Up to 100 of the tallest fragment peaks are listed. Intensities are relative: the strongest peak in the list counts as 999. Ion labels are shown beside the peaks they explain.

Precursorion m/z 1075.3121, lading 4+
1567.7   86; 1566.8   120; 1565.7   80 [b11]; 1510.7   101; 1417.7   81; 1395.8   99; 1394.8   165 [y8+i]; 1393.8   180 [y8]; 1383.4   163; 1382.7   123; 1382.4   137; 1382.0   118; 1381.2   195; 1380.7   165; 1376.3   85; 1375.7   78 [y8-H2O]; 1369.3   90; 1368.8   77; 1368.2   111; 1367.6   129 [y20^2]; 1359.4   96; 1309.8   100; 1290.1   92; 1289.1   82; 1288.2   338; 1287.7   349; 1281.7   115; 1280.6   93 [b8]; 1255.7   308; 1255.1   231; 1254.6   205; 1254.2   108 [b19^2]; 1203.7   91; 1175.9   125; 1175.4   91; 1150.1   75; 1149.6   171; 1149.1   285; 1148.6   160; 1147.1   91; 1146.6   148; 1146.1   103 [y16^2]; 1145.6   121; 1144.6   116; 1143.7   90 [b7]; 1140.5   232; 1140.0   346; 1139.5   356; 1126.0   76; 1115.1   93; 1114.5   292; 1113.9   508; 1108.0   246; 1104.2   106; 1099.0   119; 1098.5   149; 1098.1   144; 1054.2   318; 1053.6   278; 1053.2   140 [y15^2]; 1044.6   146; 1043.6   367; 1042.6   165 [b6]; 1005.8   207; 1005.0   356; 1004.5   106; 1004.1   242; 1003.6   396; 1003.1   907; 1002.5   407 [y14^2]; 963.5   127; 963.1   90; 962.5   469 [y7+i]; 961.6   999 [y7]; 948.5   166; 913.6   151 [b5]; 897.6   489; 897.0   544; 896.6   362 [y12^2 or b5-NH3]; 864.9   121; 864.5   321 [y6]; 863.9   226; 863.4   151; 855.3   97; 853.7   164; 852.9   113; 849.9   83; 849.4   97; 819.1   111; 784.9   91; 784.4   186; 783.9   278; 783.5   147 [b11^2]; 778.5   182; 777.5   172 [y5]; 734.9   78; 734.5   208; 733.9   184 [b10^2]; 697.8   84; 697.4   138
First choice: (+304.21)-AFQYVETHGEVC(+57.02)PANWTPDSPTIK(+304.21)PSPAASK(+304.21)
Match probability: 99%
Modified residues: a TMTpro tag on the N-terminus, carbamidomethylation on C12, a TMTpro tag on K24 and a TMTpro tag on K31
Mass error: -2.5 ppm
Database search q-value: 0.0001
Order not shown by the fragments: A1-V5, G9-E10, C12-N15, P18-D19, S20-I23, P27-K31

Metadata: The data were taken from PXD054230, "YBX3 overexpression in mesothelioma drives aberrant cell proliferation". Sample origin: Homo sapiens. The sample: material: cultured cells; mixed conditions: mesothelioma patient-derived cell lines 7T, 8T, 13T and healthy primary control cells. Enzyme: trypsin. Acquisition details: instrument Orbitrap Fusion Lumos, fragmentation CID. Low-resolution MS/MS; allow 0.5 m/z on fragment masses.